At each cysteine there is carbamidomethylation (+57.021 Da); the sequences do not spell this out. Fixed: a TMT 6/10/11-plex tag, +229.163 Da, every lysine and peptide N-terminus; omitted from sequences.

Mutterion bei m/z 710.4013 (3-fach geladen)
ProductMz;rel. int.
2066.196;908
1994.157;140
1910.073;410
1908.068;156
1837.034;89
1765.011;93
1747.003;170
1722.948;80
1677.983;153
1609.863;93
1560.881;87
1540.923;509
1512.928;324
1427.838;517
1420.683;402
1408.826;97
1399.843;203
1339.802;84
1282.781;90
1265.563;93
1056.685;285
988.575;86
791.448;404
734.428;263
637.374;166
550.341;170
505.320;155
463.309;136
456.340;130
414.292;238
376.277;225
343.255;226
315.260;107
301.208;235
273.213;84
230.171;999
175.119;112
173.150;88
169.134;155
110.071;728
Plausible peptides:
  LIYSGKQM[Oxidation]NDEK: 90%
PTMs: oxidation on M8
Molecular formula: C85[13C]12H160N19[15N]3O28S
Monoisotopic mass: 2128.1807 Da
Error: +0.7 ppm
Share of listed intensity explained: 22%
Neutral mass: 2128.182 Da
Fragment annotation: 230.171 -> intact tag; 315.260 -> a1; 343.255 -> b1; 376.277 -> y1; 456.340 -> b2; 505.320 -> y2; 1560.881 -> b10-CH4SO; 1609.863 -> y10-CH4SO; 1722.948 -> y11-CH4SO

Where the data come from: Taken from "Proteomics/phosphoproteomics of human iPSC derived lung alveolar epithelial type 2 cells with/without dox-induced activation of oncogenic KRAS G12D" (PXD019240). The biological source of the sample is Homo sapiens. Experimental condition: strain: iPSC line with NKX2-1 GFP and SFTPC tdTomato reporters; material: iPSC-derived alveolar epithelial type 2 cells; genotype: doxycycline-inducible KRAS G12D in AAVS1; extract: whole proteome; tmt mix: doxycycline vs vehicle. Cleavage enzyme: trypsin. Measurements were performed with Q Exactive HF-X as the instrument. Fragment m/z values are singly charged equivalents where a charge could be assigned, and as recorded otherwise.